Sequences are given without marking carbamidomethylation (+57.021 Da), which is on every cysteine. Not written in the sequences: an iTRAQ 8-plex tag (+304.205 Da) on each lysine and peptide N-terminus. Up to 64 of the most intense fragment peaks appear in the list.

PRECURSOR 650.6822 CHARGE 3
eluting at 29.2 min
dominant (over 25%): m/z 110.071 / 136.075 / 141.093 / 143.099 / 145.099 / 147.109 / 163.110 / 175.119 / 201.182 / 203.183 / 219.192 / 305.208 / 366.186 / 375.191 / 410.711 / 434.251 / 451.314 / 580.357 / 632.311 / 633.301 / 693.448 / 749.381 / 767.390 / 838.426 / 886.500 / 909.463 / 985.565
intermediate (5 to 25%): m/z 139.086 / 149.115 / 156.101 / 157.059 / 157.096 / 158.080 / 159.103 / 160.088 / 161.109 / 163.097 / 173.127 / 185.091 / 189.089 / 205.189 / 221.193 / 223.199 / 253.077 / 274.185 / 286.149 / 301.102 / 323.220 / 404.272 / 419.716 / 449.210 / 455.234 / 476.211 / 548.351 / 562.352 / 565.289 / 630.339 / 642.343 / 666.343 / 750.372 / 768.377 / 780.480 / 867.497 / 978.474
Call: EMTTAASSSSLEK
Reliability: 99%
Monoisotopic mass: 1949.0237 Da
Error: +0.6 ppm
Matched intensity: 28%
Neutral mass: 1949.025 Da
Peptide ends: one end was not made by the enzyme
Order not shown by the fragments: none
What each peak is: b1 434.25 | y1 451.31 | y2-H2O 562.35 | b2 565.29 | y2 580.36 | b3 666.34 | y3 693.45 | b4-H2O 749.38 | y12-NH3(2+) 750.37 | b4 767.39 | y4 780.48 | b5 838.43 | y5 867.50 | b6 909.46 | b7-H2O 978.47

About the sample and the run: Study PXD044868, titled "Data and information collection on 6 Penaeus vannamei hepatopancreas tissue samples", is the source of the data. The biological material was derived from Penaeus vannamei. Recorded for this sample: material: hepatopancreas; treatment: white spot syndrome virus infection; time: 12 h post infection. Digest: trypsin. Data were collected on Q Exactive HF.